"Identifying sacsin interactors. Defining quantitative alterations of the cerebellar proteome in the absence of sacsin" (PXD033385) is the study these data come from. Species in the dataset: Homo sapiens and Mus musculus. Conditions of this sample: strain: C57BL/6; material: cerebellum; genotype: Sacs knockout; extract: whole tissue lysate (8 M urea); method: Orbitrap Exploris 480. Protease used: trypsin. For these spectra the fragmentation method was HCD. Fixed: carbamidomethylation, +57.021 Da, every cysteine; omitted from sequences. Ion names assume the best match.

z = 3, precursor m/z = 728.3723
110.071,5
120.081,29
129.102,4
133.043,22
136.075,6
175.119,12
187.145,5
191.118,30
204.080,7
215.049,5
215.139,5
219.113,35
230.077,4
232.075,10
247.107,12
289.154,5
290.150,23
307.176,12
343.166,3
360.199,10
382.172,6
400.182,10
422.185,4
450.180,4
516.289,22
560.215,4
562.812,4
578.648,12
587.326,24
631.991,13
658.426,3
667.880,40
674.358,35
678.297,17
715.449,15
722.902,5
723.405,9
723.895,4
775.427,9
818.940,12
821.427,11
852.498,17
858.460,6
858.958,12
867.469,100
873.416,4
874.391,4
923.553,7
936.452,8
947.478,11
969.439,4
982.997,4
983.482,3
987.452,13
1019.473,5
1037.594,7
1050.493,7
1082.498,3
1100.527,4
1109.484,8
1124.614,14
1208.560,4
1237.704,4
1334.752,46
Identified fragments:
867.469	y17^2+
1334.752	y13
667.880	y13^2+
219.113	b2
191.118	a2
120.081	immonium F
290.150	b3
133.043	immonium C(cam)
852.498	y8
715.449	y7
1124.614	y11
631.991	y18^3+
858.958	y17-17^2+
175.119	y1
818.940	y16^2+
947.478	y18^2+
400.182	internal PSSQ
232.075	internal AC
723.405	y14-17^2+
775.427	y15^2+
204.080	internal AC-28
923.553	y9
1037.594	y10
858.460	y17-18^2+
110.071	immonium H
722.902	y14-18^2+
982.997	y19^2+
562.812	y11^2+
1237.704	y12
450.180	b4
422.185	a4
658.426	y6
Putative IDs:
1. AFACPSSQPLSNAHGTGLVIR (99%)
Chemical formula: C94H151N29O29S | Monoisotopic mass: 2182.0953 Da | Precursor error: -0.1 ppm | Explained intensity: 66% | Cleavages seen: 14 of 20 | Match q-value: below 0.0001 | Measured neutral mass: 2182.095 Da